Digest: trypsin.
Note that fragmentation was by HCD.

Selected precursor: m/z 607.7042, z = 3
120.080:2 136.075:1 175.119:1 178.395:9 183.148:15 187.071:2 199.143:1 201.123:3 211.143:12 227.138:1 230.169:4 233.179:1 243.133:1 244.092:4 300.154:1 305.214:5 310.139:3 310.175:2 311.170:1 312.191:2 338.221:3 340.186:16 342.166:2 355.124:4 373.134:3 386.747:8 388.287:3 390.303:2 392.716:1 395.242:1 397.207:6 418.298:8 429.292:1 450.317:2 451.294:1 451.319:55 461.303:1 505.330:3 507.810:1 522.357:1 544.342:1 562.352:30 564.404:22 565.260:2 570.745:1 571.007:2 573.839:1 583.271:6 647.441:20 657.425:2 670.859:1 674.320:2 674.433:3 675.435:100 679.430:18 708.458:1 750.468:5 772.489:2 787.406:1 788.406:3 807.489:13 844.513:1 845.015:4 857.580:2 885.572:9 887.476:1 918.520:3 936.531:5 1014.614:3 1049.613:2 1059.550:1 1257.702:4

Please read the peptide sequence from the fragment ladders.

A precursor at m/z 607.7042 with charge 3+ means a neutral mass of 1820.091 Da.

The y ladder begins at 19.018 (water plus a proton) and is read from the C-terminus:
y1 451.319: +432.301 = K(+304.21)
y2 564.404: +113.085 = L/I
y3 679.430: +115.026 = D
y4 750.468: +71.038 = A
y5 807.489: +57.021 = G
y6 936.531: +129.042 = E
y7 1049.613: +113.082 = L/I
Gap between the last y ion and the whole peptide (MH+): 771.49 = a gap (residues unknown)

b series | from N-terminus | start H+ (1.007):
b1 418.298: +417.291 = L/I with the terminal +304.21
b2 505.330: +87.032 = S
b3 562.352: +57.022 = G
b4 675.435: +113.083 = L/I
b5 772.489: +97.054 = P
b6 885.572: +113.083 = L/I
b7 1014.614: +129.042 = E
b(n) 1257.702: +243.088 = maybe D + Q, or E + N, or G + W; order not shown
Last b ion to MH+ minus water: 545.39 = maybe K(+304.21) + L/I; order not shown

Matched peptide: (+304.21)-LSGLPLEGADIK(+304.21). Calculated mass: 1820.090 Da. The mass differences alone cannot distinguish L from I.

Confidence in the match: 0.99
Ions assigned: int(LP-CO) (183.148) | int(EG) (187.071) | int(LP) (211.143) | int(LE) (243.133) | int(GAD) (244.092) | int(LEG) (300.154) | whole tag (305.214) | int(PLE) (340.186) | int(EGAD) (373.134) | a1+ (390.303) | y5-H2O++ (395.242) | int(PLEG) (397.207) | b1+ (418.298) | y1+ (451.319) | b2+ (505.330) | b3-H2O+ (544.342) | b3+ (562.352) | y2+ (564.404) | y8++ (573.839) | int(PLEGAD) (583.271) | a4+ (647.441) | b4-H2O+ (657.425) | b4+ (675.435) | y3+ (679.430) | y4+ (750.468) | b5+ (772.489) | y5+ (807.489) | a6+ (857.580) | b6+ (885.572) | y6-H2O+ (918.520) | y6+ (936.531) | b7+ (1014.614) | y7+ (1049.613) | b10+ (1257.702)